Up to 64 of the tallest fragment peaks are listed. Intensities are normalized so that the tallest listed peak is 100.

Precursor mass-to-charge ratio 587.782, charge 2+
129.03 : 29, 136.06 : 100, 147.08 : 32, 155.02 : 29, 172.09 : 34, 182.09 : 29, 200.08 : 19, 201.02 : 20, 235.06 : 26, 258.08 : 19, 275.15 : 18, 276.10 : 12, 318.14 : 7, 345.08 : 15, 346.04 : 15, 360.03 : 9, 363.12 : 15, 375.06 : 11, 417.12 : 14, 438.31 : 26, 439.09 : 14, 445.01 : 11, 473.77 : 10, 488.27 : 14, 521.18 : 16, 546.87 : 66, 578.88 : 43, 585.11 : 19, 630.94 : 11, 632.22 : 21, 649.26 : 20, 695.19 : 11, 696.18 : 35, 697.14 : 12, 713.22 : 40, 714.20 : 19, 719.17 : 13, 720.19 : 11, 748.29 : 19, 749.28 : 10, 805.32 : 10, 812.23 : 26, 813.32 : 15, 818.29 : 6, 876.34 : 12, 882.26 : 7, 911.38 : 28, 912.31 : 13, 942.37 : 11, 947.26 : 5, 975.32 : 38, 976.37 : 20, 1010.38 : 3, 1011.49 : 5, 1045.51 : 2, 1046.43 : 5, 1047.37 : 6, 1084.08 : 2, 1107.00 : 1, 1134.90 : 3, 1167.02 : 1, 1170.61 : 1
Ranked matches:
- QAYVQM[Oxidation]YQK (prob. 0.99)
Monoisotopic mass: 1173.5488 Da; Share of listed intensity explained: 55%; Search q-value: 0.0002
Assigned peaks: 129.03: y1-H2O | 136.06: imm(Y) | 147.08: y1 | 172.09: a2 | 182.09: b2-H2O | 200.08: b2 | 258.08: y2-NH3 | 275.15: y2 | 345.08: b3-H2O | 363.12: b3 | 438.31: y3 | 445.01: b4-NH3 | 488.27: y7^2 | 578.88: p-H2O^2 | 585.11: y4 | 713.22: y5 | 714.20: y5+i | 719.17: b6-H2O | 812.23: y6 | 813.32: y6+i | 882.26: b7-H2O | 975.32: y7 | 976.37: y7+i | 1010.38: b8-H2O | 1011.49: b8-NH3 | 1046.43: y8

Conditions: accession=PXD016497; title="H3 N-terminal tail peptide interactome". The specimen is from Xenopus laevis. The protease used was trypsin. Acquisition details: instrument Orbitrap Fusion, fragmentation HCD. Fragment m/z values are accurate only to about 0.5.